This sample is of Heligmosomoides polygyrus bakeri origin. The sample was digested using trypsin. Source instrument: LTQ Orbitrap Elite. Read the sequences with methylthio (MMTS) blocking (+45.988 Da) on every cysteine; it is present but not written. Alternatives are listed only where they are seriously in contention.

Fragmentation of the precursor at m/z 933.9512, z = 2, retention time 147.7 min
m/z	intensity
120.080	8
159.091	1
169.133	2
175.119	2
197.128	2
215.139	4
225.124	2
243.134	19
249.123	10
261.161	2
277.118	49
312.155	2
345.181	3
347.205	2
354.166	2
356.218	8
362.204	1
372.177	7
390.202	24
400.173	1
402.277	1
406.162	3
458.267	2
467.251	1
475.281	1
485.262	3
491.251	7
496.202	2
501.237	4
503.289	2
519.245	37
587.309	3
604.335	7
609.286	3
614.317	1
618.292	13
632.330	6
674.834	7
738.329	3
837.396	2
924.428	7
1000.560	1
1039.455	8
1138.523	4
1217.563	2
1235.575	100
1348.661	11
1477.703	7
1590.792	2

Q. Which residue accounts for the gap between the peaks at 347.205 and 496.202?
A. Between the peaks lies a gap of 148.997, matching cysteine (C) with methylthio (MMTS) blocking, for which the residue mass is 148.997.

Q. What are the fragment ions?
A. 1235.575: y11+; 277.118: b2+; 519.245: b4+; 390.202: b3+; 243.134: internal-EI; 618.292: y11++; 1348.661: y12+; 249.123: a2+; 356.218: internal-IEL; 120.080: imm(F); 1039.455: y9+; 1477.703: y13+; 924.428: y8+; 604.335: a5+; 674.834: y12++; 372.177: internal-EIE; 491.251: a4+; 632.330: b5+; 215.139: internal-EI-CO; 1138.523: y10+; 501.237: b4-H2O+; 738.329: y6+; 609.286: y5+; 485.262: internal-EIEL; 496.202: y4+; 197.128: internal-PV; 354.166: internal-EIE-H2O; 1590.792: y14+; 312.155: internal-PVD; 225.124: internal-EI-H2O; 1217.563: y11-H2O+; 169.133: internal-PV-CO; 175.119: y1+; 837.396: y7+; 347.205: y3+; 614.317: b5-H2O+; 362.204: a3+

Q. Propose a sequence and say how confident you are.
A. FEIELPVDSVELCATR
Confidence: near certain, 99%
Competing matches: none in contention

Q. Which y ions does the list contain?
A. y1, y3, y4, y5, y6, y7, y8, y9, y10, y11, y12, y13 and y14.

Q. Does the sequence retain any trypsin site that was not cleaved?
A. Missed sites: 0.